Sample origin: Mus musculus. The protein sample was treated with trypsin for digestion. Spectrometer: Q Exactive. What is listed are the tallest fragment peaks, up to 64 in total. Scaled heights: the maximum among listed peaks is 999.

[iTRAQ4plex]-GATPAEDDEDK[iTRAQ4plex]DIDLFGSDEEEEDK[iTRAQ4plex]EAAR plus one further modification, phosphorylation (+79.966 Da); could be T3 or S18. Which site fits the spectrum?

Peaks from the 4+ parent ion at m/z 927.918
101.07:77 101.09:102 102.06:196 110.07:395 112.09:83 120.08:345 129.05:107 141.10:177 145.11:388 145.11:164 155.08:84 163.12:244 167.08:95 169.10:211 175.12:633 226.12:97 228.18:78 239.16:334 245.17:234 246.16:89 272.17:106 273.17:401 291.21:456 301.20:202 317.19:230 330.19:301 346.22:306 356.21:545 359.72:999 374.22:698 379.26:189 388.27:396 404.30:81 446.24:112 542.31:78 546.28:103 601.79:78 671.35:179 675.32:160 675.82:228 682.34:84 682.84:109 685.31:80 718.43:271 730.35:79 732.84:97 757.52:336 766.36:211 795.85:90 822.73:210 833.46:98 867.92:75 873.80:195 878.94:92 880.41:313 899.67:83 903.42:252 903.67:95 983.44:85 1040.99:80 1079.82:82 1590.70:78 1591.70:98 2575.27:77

ion(s): b3 at 374.22, b5 at 542.31 and b6 at 671.35 | fits: S18 | does not fit: T3. Result: site S18, [iTRAQ4plex]-GATPAEDDEDK[iTRAQ4plex]DIDLFGS[Phospho]DEEEEDK[iTRAQ4plex]EAAR.

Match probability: 0.99
Fragment annotation: 175.12: y1, 246.16: y2, 317.19: y3, 446.24: y4, 718.43: y5, 359.72: y5(2+), 833.46: y6, 546.28: y8(2+), 675.32: y10(2+), 732.84: y11(2+), 273.17: b2, 374.22: b3, 542.31: b5, 671.35: b6, 601.79: y9-H2O(2+), 1590.70: y13-H3PO4, 795.85: y13-H3PO4(2+), 983.44: y16-H3PO4(2+), 356.21: b3-H2O, 245.17: a2, 346.22: a3, 903.42: precursor-H3PO4(4+), 141.10: PA-CO internal, 169.10: PA internal, 102.06: imm. E, 112.09: imm. R-NH3, 120.08: imm. F, 145.11: cleaved tag, 675.82: y10(2+) M+1, 903.67: precursor-H3PO4(4+) M+1, 1591.70: y13-H3PO4 M+1